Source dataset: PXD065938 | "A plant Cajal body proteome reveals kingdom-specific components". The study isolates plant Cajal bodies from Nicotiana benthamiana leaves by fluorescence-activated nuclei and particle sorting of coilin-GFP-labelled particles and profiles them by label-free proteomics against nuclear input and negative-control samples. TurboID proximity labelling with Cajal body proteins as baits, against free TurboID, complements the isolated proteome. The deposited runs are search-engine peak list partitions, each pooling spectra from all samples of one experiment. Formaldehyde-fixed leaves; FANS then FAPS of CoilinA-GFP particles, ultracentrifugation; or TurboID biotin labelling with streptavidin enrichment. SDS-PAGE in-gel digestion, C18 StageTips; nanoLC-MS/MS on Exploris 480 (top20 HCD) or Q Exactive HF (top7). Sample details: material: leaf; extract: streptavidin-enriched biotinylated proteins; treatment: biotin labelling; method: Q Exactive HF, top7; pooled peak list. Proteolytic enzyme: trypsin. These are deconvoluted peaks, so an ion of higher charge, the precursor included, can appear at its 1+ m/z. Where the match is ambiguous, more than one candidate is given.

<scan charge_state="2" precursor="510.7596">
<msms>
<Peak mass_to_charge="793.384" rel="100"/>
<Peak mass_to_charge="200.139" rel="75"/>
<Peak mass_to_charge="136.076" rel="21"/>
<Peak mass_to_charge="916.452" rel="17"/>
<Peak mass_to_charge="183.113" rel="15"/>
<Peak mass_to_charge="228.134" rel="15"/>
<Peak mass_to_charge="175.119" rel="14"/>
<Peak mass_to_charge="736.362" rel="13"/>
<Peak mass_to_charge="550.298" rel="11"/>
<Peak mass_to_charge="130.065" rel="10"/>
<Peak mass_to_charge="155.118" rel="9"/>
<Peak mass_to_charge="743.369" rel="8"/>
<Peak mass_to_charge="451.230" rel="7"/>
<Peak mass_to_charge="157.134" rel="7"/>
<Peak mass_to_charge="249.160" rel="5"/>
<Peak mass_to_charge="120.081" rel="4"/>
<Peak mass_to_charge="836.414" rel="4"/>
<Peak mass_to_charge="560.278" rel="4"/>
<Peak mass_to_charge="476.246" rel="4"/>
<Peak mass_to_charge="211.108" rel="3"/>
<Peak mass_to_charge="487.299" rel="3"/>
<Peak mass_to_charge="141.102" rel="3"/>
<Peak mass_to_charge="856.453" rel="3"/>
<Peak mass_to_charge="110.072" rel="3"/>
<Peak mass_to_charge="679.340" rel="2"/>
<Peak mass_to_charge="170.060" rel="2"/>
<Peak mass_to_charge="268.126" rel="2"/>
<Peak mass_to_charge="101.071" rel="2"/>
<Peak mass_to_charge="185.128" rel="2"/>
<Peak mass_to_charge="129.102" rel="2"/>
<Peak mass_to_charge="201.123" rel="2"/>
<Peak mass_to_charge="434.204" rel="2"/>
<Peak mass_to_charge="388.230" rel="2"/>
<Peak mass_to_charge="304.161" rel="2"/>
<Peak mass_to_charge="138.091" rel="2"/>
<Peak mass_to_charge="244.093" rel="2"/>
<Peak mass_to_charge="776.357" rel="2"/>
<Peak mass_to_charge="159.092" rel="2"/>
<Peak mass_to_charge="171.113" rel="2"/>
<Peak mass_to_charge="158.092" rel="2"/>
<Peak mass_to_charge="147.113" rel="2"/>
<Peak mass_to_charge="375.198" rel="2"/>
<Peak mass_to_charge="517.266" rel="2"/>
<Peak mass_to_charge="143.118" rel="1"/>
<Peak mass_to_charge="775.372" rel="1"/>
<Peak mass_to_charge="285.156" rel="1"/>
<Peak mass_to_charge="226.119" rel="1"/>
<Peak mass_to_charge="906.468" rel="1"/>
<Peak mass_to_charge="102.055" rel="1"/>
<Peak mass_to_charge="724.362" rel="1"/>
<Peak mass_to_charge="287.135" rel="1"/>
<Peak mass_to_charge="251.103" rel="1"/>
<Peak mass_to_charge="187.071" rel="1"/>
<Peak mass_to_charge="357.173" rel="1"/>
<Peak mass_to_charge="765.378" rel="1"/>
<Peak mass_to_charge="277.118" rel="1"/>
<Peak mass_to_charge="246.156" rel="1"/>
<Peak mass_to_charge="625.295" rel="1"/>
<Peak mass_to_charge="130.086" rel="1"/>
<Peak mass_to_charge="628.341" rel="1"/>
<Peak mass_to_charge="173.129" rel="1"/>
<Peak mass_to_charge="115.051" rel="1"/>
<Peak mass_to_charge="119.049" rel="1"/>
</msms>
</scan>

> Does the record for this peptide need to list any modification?
No, none to report.

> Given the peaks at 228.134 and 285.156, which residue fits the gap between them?
The gap is 57.022, which matches glycine (G), residue mass 57.021.

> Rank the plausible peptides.
NLGGEVFER
Certainty: confident, 99%
Close rivals: none

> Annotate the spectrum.
102.055 → Imm-E
115.051 → GG internal
120.081 → Imm-F
143.118 → LG-CO internal
158.092 → y1-NH3
171.113 → LG internal
175.119 → y1
187.071 → GE internal
200.139 → a2
211.108 → b2-NH3
228.134 → b2
244.093 → GGE internal
268.126 → b3-NH3
277.118 → FE internal
285.156 → b3
287.135 → y2-NH3
304.161 → y2
434.204 → y3-NH3
451.230 → y3
550.298 → y4
679.340 → y5
736.362 → y6
775.372 → y7-H2O
776.357 → y7-NH3
793.384 → y7
906.468 → y8

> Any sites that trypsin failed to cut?
None were missed.